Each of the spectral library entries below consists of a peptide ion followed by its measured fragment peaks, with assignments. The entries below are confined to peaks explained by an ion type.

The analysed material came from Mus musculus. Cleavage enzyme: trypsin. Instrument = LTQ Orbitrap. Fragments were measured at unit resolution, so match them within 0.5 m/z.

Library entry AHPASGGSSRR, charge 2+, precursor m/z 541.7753
175.05:81 "y1"
181.01:34 "a2"
209.07:238 "b2"
437.81:999 "y9^2+"
464.42:26 "b5"
506.48:109 "y10^2+"
532.99:377 "precursor-H2O^2+"
533.59:263 "precursor-NH3^2+"
619.38:51 "y6"
689.35:27 "y7-NH3"
706.45:39 "y7"
874.47:365 "y9"
875.52:131 "y9 isotope"
908.58:234 "b10"
909.55:47 "b10 isotope"
Conf.: 0.99

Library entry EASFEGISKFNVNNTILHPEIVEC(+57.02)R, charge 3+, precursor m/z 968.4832
335.32:97 "y2"
520.48:45 "y8^2+"
676.47:55 "y5"
781.29:124 "b21^3+"
805.49:43 "y6"
902.39:999 "y7"
978.42:100 "y16^2+"
1001.39:206 "b18^2+"
1039.47:365 "y8"
1040.61:177 "y8 isotope"
1042.22:147 "y17^2+"
1085.84:379 "y18^2+"
1152.55:183 "y9"
1153.74:153 "y9 isotope"
1170.51:167 "y20^2+"
1171.53:278 "b21^2+"
1235.01:66 "y21^2+"
1265.61:55 "y10"
1266.77:46 "y10 isotope"
1276.11:90 "b23-H2O^2+"
1285.18:170 "b23^2+"
1309.63:52 "b12"
Conf.: 0.99